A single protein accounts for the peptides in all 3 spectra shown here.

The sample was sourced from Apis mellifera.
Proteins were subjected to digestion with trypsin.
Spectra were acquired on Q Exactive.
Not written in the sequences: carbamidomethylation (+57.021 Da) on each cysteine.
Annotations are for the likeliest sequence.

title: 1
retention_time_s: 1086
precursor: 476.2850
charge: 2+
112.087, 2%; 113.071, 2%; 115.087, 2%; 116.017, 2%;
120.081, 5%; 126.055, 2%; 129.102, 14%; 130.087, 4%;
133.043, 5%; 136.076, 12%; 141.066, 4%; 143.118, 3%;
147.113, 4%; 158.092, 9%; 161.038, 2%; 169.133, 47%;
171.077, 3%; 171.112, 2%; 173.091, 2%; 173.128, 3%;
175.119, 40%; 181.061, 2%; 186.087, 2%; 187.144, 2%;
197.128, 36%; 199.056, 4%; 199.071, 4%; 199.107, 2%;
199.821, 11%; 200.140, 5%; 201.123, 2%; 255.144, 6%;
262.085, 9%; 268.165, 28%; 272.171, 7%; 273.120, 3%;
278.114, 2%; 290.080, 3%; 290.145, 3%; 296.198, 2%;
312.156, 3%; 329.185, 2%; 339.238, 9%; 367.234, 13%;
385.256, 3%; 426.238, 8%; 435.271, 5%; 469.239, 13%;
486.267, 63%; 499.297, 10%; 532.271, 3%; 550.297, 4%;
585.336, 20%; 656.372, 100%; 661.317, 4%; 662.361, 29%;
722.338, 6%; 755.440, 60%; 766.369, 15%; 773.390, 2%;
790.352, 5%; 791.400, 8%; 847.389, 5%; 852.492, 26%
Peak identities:
175.12,y1 +R
290.15,y2 +D
486.27,y4 +PV
585.34,y5 +V
656.37,y6 +A
755.44,y7 +V
852.49,y8 +P
197.13,b2 +VP
296.20,b3 +V
367.23,b4 +A
158.09,y1-NH3
273.12,y2-NH3
469.24,y4-NH3
169.13,a2
339.24,a4
143.12,int(VA-CO)
171.11,int(VA)
268.17,int(PVA)
312.16,int(PVD)
112.09,imm(R-NH3)
Likeliest peptide: VPVAVPVDR
ID confidence: 0.99
Could also be: none close

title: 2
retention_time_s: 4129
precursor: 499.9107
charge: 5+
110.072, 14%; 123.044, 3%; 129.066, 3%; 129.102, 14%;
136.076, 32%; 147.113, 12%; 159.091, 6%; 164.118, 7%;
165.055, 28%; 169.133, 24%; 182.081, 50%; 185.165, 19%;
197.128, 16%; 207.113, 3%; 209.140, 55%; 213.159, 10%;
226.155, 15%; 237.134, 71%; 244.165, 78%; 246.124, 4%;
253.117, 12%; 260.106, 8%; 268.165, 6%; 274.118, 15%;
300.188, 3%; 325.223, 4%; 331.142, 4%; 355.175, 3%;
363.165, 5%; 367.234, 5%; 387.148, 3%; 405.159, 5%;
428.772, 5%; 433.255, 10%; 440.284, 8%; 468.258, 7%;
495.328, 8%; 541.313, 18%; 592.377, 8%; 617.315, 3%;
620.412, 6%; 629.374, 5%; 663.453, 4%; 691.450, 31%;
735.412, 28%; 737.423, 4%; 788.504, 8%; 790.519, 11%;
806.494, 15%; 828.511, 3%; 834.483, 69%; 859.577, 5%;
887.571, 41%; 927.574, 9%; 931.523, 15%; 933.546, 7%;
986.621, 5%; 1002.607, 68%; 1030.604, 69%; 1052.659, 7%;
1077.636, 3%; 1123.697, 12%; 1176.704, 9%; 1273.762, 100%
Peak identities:
147.11,y1 +K
244.17,y2 +P
440.28,y4 +PV
1077.64,y10
1176.70,y11 +V
1273.76,y12 +P
237.13,b2 +HV
433.26,b4 +PV
629.37,b6 +PV
428.77,b8++ +KV
1052.66,b10 +PV
1123.70,b11 +A
129.10,y1-H2O
226.16,y2-H2O
325.22,y3-H2O
209.14,a2
268.17,int(PVA)
367.23,int(VPVA)
468.26,int(PVDR)
620.41,int(PVPVKV)
110.07,imm(H)
Likeliest peptide: HVPVPVKVPVAVPVDRPVAVPVPK
ID confidence: 0.99
Could also be: none close

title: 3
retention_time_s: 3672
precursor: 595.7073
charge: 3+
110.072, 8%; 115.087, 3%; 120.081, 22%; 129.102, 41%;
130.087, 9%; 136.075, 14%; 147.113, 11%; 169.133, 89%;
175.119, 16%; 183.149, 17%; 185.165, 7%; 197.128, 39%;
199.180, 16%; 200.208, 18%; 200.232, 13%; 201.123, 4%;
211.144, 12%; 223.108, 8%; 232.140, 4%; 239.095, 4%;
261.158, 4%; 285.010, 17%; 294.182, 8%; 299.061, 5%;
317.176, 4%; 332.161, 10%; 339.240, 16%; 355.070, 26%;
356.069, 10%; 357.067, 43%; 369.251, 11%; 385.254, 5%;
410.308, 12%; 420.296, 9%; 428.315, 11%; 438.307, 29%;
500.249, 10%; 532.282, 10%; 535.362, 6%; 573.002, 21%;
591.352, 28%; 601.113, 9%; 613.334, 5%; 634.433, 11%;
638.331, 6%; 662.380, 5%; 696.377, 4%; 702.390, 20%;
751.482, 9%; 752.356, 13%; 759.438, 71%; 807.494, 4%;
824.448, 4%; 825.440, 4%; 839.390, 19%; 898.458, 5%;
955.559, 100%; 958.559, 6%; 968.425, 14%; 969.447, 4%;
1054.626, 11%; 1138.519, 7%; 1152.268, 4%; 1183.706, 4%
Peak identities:
147.11,y1 +K
591.35,y5
662.38,y6 +A
759.44,y7 +P
955.56,y9 +PV
1054.63,y10 +V
197.13,b2 +PV
294.18,b3 +P
129.10,y1-H2O
130.09,y1-NH3
169.13,a2
332.16,int(APY)
339.24,int(PIK)
438.31,int(VPIK)
500.25,int(PAPYA)
535.36,int(PVPIK)
613.33,int(PAPYAI)
136.08,imm(Y)
Likeliest peptide: PVPVPIKVPVPAPYAIK
ID confidence: 0.98
Could also be: none close

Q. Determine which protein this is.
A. Tetra-peptide repeat homeobox protein 1 (100578625, A0A7M7GBH3).

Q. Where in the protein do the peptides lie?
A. HVPVPVKVPVAVPVDRPVAVPVPK (71-94), VPVAVPVDR (78-86), PVPVPIKVPVPAPYAIK (111-127).

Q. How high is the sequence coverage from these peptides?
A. Sequence coverage is 25% (41 of 166 residues).